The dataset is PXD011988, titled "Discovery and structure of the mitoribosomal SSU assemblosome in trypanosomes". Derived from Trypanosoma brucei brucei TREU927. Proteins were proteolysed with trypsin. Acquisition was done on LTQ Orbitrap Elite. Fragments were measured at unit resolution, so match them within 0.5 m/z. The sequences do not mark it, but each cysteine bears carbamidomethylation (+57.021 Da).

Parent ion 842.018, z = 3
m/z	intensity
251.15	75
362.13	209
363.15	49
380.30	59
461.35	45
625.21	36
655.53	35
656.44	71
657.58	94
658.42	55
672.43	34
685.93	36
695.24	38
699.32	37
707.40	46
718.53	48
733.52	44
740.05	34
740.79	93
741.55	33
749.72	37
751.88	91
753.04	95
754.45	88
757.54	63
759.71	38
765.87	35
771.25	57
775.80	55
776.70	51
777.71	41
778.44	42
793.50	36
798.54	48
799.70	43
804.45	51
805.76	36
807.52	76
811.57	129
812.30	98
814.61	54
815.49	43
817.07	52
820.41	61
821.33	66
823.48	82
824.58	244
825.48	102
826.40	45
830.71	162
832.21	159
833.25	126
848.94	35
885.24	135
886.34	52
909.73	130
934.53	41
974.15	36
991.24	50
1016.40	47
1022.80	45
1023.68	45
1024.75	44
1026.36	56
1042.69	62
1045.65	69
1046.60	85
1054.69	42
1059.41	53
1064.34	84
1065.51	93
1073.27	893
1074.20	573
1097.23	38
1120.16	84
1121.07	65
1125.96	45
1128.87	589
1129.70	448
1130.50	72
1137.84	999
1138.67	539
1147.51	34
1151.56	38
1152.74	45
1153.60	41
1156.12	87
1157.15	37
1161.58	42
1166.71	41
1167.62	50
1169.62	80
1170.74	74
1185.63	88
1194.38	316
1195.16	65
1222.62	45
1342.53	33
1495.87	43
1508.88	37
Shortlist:
  HIEPTEWECCHCGAVNHMTR | secure, 99%
Modified residues: only the fixed ones | Calculated mass: 2523.0300 Da | Matched intensity: 34% | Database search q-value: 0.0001 | Protein: RanBP2-type domain-containing protein (Tb10.70.1110, Q38B21) | Protein positions: 292-311 | Neutral mass: 2523.032 Da
Assigned peaks: 885.24 -> y8; 751.88 -> y12²⁺; 909.73 -> y14²⁺ +WE; 1073.27 -> y17²⁺ +PTE; 1137.84 -> y18²⁺ +E; 1194.38 -> y19²⁺ +I; 251.15 -> b2 +HI; 380.30 -> b3 +E; 707.40 -> b6 +PTE; 740.79 -> b11²⁺; 820.41 -> b12²⁺ +C; 848.94 -> b13²⁺ +G; 1059.41 -> b17²⁺; 362.13 -> b3-H2O; 811.57 -> b12-H2O²⁺ or y7-NH3; 1064.34 -> y17-H2O²⁺ or y17-NH3²⁺; 363.15 -> b3-H2O isotope; 886.34 -> y8 isotope